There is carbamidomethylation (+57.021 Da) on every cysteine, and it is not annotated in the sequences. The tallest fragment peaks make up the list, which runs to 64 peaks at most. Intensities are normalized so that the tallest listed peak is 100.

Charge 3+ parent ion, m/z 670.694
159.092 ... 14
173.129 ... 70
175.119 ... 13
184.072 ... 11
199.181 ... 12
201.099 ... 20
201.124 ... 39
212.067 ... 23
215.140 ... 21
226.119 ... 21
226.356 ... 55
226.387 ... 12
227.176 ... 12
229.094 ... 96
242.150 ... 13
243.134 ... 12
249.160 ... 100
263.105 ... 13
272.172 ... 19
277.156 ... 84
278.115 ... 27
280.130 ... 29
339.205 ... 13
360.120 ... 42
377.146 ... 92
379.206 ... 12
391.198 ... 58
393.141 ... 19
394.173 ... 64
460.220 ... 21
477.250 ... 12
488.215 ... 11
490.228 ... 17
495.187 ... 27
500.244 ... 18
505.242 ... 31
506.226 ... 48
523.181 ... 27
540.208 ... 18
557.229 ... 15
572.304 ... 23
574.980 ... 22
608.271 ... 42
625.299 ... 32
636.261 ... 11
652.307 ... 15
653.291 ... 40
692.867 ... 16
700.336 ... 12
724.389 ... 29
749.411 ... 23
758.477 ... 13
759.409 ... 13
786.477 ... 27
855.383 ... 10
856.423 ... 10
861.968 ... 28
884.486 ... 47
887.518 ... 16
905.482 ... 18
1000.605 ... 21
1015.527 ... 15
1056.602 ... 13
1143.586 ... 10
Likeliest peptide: SLSPQLLQQMPSKPEGAAK 0.90
Chemical formula: C87H148N24O28S
Explained intensity: 18%
Bond coverage: 8 of 18
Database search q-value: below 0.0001
Source protein: SH3 and multiple ankyrin repeat domains protein 2 (SHANK2, Q9UPX8)
Species: Homo sapiens
Interpreted peaks: 572.30 [y6]; 884.49 [y9]; 1015.53 [y10]; 1143.59 [y11]; 692.87 [y13(2+)]; 749.41 [y14(2+)]; 861.97 [y16(2+)]; 574.98 [y16(3+)]; 905.48 [y17(2+)]; 201.12 [b2]; 759.41 [b14-H2O(2+)]; 173.13 [a2]

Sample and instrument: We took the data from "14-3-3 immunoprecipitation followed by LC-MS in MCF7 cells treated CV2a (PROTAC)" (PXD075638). Source species: Homo sapiens. Conditions of this sample: strain: MCF7; material: cells; extract: pan-14-3-3 immunoprecipitation. Proteins were subjected to digestion with trypsin. Precursors were fragmented using HCD; instrument: Orbitrap Exploris 480.